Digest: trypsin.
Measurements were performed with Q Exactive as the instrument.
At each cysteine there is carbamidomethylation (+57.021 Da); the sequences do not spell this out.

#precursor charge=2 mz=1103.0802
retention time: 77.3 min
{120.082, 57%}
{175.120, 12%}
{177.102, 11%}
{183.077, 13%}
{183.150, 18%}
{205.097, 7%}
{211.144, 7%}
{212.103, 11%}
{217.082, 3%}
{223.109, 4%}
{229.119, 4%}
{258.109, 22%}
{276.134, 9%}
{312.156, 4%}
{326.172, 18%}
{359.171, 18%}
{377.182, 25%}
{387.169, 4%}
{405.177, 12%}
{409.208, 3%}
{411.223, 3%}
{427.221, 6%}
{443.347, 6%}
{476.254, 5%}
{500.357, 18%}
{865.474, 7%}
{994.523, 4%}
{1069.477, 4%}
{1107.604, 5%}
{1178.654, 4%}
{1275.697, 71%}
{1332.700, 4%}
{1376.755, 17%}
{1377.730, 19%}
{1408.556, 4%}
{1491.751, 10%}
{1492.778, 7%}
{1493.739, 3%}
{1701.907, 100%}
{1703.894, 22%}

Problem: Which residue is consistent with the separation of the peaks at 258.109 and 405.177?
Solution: Spacing 147.068 -> phenylalanine (F), residue mass 147.068.

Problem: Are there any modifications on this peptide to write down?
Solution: No, nothing to report.

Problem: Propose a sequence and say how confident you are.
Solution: EAGFVPIDTPALEYSDVLLR (prob. 99%)

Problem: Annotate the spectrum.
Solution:
120.082 → immonium F
175.120 → y1
177.102 → int. GF-CO
183.077 → b2-H2O
183.150 → int. PI-CO
205.097 → int. GF
211.144 → int. PI
217.082 → int. DT
229.119 → int. ID
258.109 → b3
276.134 → int. AGF
326.172 → int. PID
377.182 → a4
387.169 → b4-H2O
405.177 → b4
411.223 → int. PALE
427.221 → int. PIDT
500.357 → y4
865.474 → y7
994.523 → y8
1107.604 → y9
1178.654 → y10
1275.697 → y11
1376.755 → y12
1701.907 → y15